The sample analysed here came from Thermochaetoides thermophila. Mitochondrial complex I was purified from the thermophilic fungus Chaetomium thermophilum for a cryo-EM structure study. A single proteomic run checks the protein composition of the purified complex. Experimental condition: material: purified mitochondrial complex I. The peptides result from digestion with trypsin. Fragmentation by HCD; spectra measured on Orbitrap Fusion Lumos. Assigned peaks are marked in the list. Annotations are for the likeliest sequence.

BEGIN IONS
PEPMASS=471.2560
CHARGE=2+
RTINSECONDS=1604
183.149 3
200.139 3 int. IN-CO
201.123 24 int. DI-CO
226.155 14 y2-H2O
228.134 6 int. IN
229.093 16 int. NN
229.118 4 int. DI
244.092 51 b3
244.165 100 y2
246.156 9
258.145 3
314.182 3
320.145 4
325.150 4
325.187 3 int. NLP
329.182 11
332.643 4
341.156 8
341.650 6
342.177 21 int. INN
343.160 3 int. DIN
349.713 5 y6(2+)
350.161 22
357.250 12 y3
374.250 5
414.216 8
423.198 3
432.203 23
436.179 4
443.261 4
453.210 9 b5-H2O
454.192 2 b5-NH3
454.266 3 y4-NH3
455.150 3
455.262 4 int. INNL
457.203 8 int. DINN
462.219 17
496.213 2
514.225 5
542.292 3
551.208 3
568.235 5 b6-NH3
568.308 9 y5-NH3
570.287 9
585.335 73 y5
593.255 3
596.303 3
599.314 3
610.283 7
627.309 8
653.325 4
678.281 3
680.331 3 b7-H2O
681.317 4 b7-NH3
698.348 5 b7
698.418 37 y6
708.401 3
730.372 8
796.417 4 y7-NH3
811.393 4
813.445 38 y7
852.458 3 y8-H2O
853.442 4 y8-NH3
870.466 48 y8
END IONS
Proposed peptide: AGDINNLPK (secure, 99%)
Modifications: none; Precursor mass error: -0.4 ppm; Share of listed intensity explained: 71%; Bonds covered: 6 of 8; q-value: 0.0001; Protein: E3 ubiquitin-protein ligase RSP5 (RSP5, G0S9J5); Position in protein: 776-784; Taxon: Chaetomium thermophilum; Neutral mass: 940.497 Da